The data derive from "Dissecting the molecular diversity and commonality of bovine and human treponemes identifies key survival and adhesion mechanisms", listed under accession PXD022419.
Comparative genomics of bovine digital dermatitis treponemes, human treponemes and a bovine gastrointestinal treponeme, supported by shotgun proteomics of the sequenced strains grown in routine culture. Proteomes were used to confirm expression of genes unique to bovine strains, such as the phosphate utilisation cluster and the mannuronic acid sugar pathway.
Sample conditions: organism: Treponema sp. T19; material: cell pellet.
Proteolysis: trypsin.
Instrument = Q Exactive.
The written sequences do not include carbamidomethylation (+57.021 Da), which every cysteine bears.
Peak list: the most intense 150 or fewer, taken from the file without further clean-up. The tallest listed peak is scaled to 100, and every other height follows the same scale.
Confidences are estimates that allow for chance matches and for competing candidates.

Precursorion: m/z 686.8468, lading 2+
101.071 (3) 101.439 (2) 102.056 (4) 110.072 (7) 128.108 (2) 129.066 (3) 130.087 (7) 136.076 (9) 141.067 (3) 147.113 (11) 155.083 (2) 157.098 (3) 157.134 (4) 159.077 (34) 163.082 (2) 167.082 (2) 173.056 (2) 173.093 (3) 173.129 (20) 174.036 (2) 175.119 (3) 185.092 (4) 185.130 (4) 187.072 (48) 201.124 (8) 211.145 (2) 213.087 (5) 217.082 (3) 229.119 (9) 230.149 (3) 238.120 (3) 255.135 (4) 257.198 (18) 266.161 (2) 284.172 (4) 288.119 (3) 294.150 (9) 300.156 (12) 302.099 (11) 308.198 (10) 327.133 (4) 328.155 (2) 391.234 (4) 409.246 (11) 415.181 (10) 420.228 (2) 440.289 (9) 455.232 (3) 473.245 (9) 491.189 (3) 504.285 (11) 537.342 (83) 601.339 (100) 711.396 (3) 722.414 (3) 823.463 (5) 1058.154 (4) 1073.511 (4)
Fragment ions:
147.113	y1
294.150	y2
504.285	y4
601.339	y5
187.072	b2
300.156	b3
415.181	b4
130.087	y1-NH3
230.149	y2-CH4SO
440.289	y4-CH4SO
537.342	y5-CH4SO
823.463	y8-CH4SO
159.077	a2
155.083	int. AT-H2O
157.134	int. AL-CO
173.093	int. AT
185.130	int. AL
201.124	int. LD-CO
211.145	int. PL
229.119	int. LD
288.119	int. DAT
308.198	int. PPL
455.232	int. PPLM[Oxidation]
101.071	imm(Q)
Putative peptide: DALDATGQPPLM[Oxidation]K (very high)
PTMs: oxidation on M12
Molecular formula: C58H97N15O21S
Precursor mass error: +6.3 ppm
Bonds covered: 7 of 12
From protein: ATP-dependent 6-phosphofructokinase (pfkA, A0AA87TGX3)
Position in protein: 429-441
Observed mass: 1371.679 Da
Stretches of unproven order: D1-A2, A5-Q8, P10-L11